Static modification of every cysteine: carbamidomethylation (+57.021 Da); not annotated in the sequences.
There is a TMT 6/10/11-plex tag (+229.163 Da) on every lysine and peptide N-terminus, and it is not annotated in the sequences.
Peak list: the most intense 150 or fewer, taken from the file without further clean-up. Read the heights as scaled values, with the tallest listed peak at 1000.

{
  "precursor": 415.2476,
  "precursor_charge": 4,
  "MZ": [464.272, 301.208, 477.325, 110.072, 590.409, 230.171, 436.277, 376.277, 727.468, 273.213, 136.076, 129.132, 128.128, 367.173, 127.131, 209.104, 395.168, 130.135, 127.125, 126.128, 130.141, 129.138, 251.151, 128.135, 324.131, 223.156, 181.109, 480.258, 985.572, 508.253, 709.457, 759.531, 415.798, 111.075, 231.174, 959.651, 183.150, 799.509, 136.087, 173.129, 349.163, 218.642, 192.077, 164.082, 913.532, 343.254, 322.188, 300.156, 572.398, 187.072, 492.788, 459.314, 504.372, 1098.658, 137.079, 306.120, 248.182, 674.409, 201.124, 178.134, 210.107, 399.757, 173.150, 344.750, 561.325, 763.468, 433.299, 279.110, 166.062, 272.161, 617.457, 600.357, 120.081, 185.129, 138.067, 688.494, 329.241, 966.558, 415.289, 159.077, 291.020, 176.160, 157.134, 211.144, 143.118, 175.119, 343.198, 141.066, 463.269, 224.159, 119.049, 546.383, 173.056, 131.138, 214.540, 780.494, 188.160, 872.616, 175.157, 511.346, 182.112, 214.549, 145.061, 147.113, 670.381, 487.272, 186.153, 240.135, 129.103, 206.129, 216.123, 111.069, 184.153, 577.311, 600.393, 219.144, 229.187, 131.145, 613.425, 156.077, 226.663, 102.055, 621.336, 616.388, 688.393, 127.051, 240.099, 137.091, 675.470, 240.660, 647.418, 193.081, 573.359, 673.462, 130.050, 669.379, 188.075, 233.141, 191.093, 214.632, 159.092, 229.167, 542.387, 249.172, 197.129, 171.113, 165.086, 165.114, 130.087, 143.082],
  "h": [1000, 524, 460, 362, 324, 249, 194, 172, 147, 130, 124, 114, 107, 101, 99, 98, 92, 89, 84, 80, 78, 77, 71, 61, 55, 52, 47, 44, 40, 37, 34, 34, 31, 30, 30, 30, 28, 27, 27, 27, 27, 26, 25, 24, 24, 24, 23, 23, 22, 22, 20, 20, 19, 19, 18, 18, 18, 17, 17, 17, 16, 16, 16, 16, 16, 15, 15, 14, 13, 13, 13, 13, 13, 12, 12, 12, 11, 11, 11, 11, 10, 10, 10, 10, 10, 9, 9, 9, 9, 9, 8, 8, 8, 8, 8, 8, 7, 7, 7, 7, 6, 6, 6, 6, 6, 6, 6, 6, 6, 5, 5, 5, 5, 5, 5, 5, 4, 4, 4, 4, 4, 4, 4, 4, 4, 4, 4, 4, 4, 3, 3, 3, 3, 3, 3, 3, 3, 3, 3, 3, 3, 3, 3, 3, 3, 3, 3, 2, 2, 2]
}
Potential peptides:
1. AYPLADAHLTK (confidence 99%)
Bond coverage: 10 of 10
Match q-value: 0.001
Source protein: NHP2-like protein 1 (SNU13, P55769)
Protein positions: 10-20
Annotated peaks:
m/z 376.277: y1
m/z 477.325: y2
m/z 590.409: y3
m/z 727.468: y4
m/z 399.757: y5^2
m/z 913.532: y6
m/z 492.788: y7^2
m/z 301.208: b1
m/z 464.272: b2
m/z 561.325: b3
m/z 674.409: b4
m/z 459.314: y2-18
m/z 572.398: y3-18
m/z 709.457: y4-18
m/z 780.494: y5-18
m/z 966.558: y7-18
m/z 670.381: y10-18^2
m/z 273.213: a1
m/z 436.277: a2
m/z 157.134: int LA-28
m/z 159.077: int AD-28
m/z 181.109: int AH-28
m/z 183.150: int PL-28
m/z 185.129: int LA
m/z 187.072: int AD
m/z 209.104: int AH
m/z 211.144: int PL
m/z 223.156: int HL-28
m/z 251.151: int HL
m/z 300.156: int LAD
m/z 322.188: int AHL
m/z 324.131: int DAH
m/z 395.168: int ADAH
m/z 110.072: imm. H
m/z 136.076: imm. Y
m/z 230.171: whole tag
m/z 126.128: reporter
m/z 127.125: reporter
m/z 127.131: reporter
m/z 128.128: reporter
m/z 128.135: reporter
m/z 129.132: reporter
m/z 129.138: reporter
m/z 130.135: reporter
m/z 130.141: reporter
m/z 131.138: reporter
m/z 131.145: reporter
m/z 111.075: imm. H iso1
m/z 137.079: imm. Y iso1
m/z 182.112: int AH-28 iso1
m/z 184.153: int PL-28 iso1
m/z 188.075: int AD iso1
m/z 210.107: int AH iso1
m/z 224.159: int HL-28 iso1
m/z 231.174: whole tag iso1

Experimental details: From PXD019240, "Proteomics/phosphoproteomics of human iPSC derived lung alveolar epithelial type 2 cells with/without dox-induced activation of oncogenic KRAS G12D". The analysed material came from Homo sapiens. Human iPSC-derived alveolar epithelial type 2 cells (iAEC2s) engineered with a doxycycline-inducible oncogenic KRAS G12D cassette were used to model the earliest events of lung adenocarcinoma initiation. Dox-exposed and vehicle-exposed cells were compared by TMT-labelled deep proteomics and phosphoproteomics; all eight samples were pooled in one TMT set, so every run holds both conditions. Experimental condition: strain: iPSC line with NKX2-1 GFP and SFTPC tdTomato reporters; material: iPSC-derived alveolar epithelial type 2 cells; genotype: doxycycline-inducible KRAS G12D in AAVS1; extract: whole proteome; tmt mix: doxycycline vs vehicle. The peptides result from digestion with trypsin. Data were collected on Q Exactive HF-X. The software merged each recognised isotope cluster into one peak at charge 1.